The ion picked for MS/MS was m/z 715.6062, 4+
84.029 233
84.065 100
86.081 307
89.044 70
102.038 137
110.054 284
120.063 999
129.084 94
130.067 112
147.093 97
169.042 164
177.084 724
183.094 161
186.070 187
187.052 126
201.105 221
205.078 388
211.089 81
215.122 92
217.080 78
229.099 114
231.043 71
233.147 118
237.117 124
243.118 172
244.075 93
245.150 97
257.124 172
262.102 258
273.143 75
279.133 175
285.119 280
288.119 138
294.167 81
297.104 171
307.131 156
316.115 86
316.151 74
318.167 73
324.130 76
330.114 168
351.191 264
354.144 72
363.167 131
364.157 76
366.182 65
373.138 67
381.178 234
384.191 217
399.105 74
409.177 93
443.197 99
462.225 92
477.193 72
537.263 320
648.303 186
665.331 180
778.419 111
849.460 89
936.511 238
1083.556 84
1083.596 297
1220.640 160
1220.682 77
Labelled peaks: y5 at 537.263, y6 +Q at 665.331, y7 +I at 778.419, y8 +A at 849.460, y10 +FS at 1083.556, y11 +H at 1220.640, y6-NH3 at 648.303
Best hit: GFGFIEVEGQDDVFVHFSAIQGEGFK [60%]; else something else [40%]

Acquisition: Species of origin: Bacillus subtilis. Experimental condition: extract: phosphopeptide enrichment. The proteins had been digested by trypsin. Analysis was carried out on TripleTOF 5600.